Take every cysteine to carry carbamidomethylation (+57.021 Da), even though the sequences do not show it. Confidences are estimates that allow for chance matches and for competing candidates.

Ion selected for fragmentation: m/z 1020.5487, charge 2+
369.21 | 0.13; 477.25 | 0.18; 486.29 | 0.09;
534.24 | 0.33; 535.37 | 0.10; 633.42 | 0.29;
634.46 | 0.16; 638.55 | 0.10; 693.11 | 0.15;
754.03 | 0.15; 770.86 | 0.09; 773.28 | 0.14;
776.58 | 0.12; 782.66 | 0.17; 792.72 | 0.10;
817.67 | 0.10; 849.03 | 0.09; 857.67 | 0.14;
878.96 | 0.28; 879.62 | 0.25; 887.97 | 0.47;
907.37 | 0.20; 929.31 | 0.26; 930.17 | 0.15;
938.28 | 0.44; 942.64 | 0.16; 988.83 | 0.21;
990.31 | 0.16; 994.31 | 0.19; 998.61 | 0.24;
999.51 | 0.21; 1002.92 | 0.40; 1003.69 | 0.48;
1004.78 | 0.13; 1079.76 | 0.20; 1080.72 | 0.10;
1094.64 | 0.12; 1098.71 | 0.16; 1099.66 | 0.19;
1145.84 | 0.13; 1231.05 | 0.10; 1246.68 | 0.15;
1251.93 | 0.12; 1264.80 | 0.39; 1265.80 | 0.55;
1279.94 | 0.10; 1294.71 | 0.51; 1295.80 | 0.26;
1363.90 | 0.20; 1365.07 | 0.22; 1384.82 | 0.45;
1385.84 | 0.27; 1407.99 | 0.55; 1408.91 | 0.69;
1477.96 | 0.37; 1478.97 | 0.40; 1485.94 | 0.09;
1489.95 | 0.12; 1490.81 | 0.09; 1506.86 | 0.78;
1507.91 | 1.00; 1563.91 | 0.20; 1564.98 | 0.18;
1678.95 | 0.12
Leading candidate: YAQSLNVNAHPVIVGPITF 99%
Modifications: none
Calculated monoisotopic mass: 2039.0840 Da
Share of listed intensity explained: 37%
Bonds covered: 10 of 18
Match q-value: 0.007
Organism: Staphylococcus aureus
Termini: one end was not made by the enzyme
Order taken from the database: Y1-L5, N8-A9, P11-V12, P16-T18
Annotation: b14 at 1506.86, b12 at 1294.71, b18++ at 938.28, y14 isotope at 1478.97, y12 at 1264.80, y14 at 1477.96, y5 at 534.24, y6 at 633.42, b12 isotope at 1295.80, y13 at 1363.90, b15 at 1563.91, y10 at 1079.76, b15 isotope at 1564.98, y4 at 477.25, b15++ at 782.66, b10 at 1098.71, y9 at 942.64, y6 isotope at 634.46, b14++ at 754.03, b7 at 776.58, y10 isotope at 1080.72

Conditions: This sample is of Staphylococcus aureus subsp. aureus str. Newman origin. Recorded for this sample: strain: Newman; material: cells; medium: chemically defined medium without methionine; treatment: methionine addition after methionine deprivation; dose: 10 mM methionine. For digestion, trypsin was used. Fragment masses are of low resolution, good to about 0.5 m/z.